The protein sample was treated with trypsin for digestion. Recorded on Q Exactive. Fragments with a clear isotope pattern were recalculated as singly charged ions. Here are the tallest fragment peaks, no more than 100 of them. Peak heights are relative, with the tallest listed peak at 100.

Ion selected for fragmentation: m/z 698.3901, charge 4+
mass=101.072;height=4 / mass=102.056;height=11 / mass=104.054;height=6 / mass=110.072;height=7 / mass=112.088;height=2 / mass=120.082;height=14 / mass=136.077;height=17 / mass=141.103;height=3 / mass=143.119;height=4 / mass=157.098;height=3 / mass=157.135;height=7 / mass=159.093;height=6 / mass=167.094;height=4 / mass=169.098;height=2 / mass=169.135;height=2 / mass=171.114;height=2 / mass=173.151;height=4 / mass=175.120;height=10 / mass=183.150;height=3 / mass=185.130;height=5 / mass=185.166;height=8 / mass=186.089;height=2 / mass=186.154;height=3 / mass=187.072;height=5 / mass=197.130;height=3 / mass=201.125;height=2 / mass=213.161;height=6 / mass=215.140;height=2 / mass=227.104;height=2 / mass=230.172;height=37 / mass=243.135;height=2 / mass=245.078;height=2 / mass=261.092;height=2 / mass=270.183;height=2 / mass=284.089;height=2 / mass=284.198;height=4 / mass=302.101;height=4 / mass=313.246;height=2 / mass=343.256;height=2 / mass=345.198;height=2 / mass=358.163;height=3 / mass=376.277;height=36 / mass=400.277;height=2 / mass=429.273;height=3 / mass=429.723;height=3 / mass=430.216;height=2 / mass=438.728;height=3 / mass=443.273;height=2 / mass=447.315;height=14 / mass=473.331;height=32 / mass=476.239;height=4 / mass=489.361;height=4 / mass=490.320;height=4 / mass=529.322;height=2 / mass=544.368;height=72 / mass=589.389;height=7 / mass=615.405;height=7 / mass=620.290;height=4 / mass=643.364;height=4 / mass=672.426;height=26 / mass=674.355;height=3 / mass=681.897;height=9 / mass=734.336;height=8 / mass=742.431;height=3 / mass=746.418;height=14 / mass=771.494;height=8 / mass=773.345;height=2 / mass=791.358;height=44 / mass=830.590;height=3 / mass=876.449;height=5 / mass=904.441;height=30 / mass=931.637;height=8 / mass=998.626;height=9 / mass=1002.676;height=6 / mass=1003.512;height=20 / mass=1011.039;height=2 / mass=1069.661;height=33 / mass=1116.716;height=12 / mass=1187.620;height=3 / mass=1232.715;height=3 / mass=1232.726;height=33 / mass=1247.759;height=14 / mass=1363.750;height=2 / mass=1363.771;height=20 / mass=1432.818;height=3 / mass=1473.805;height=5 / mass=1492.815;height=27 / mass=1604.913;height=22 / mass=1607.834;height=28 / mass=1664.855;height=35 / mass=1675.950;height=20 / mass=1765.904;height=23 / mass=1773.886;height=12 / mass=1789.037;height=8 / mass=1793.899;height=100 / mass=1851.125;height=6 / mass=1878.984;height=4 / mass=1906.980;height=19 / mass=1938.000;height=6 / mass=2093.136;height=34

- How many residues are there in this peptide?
  It has 22 residues.

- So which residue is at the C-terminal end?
  Residue: lysine (K).

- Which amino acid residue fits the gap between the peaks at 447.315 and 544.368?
  Difference 97.053, in line with proline (P) (residue mass 97.053).

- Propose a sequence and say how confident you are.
  [TMT6plex]-RTTPSIIAYMEDGEILVGAPAK[TMT6plex]
Confidence in the match: confident

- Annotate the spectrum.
  y1 +K[TMT6plex] at 376.277, y2 +A at 447.315, y3 +P at 544.368, y4 +A at 615.405, y5 +G at 672.426, y6 +V at 771.494, b6²⁺ at 443.273, b7 +I at 998.626, b8 +A at 1069.661, b9 +Y at 1232.715, b11 +ME at 1492.815, b12 +D at 1607.834, b13 +G at 1664.855, b14 +E at 1793.899, b15 +I at 1906.980, a14 at 1765.904, a15 at 1878.984, AP-CO internal at 141.103, VG internal at 157.098, IA-CO internal at 157.135, AP internal at 169.098, IA internal at 185.130, LV-CO internal at 185.166, GE internal at 187.072, SI internal at 201.125, LV internal at 213.161, EI-CO internal at 215.140, EI internal at 243.135, ED internal at 245.078, ME internal at 261.092, LVG internal at 270.183, EDG-H2O internal at 284.089, EDG internal at 302.101, imm(E) at 102.056, imm(M) at 104.054, imm(R-NH3) at 112.088, imm(Y) at 136.077, tag ion at 230.172

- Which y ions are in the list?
  y1, y2, y3, y4, y5 and y6.

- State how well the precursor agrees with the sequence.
  The error is -3.2 ppm, given a calculated m/z of 698.3924.

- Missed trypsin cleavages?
  The chain stayed uncut after R1, which makes 1.

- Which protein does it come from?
  Chaperone protein DnaK (dnaK, Q0K757), residues 34 to 55.